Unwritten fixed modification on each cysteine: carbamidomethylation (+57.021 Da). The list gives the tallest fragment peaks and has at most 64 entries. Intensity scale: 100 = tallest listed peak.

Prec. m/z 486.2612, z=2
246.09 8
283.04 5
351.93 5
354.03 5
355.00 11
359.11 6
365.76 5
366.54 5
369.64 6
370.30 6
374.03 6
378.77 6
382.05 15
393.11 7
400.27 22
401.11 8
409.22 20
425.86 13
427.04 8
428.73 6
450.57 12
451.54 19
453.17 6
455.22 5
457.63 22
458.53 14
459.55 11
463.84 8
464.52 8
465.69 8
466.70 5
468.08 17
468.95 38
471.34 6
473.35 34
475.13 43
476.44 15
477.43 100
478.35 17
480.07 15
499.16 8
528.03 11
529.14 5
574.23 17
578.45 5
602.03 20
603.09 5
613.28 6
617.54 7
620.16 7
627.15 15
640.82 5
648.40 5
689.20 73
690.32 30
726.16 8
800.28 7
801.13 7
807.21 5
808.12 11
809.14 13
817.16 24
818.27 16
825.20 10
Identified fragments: 246.09 -> y2 +VK; 359.11 -> y3 +L; 473.35 -> y4 +N; 602.03 -> y5 +E; 689.20 -> y6 +S; 817.16 -> y7 +Q; 409.22 -> y7^2; 457.63 -> y8^2 +P; 283.04 -> b3 +GPQ; 499.16 -> b5 +SE; 726.16 -> b7 +NL; 825.20 -> b8 +V; 800.28 -> y7-NH3; 351.93 -> b4-H2O; 807.21 -> b8-H2O; 808.12 -> b8-NH3; 477.43 -> precursor-H2O^2; 603.09 -> y5 iso1; 690.32 -> y6 iso1
Best match: GPQSENLVK
P(correct): 0.99
Next best: none in contention
PTMs: none
Explained intensity: 45%
Organism: Ceratopteris richardii
Stretches of unproven order: none

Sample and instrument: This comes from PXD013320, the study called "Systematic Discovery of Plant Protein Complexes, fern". The sample was sourced from Ceratopteris richardii. Conditions of this sample: run type: fraction series; material: frond extract; extract: native extract, size exclusion chromatography. The protein sample was treated with trypsin for digestion. Instrument: Orbitrap Fusion. Low-resolution MS/MS; allow 0.5 m/z on fragment masses.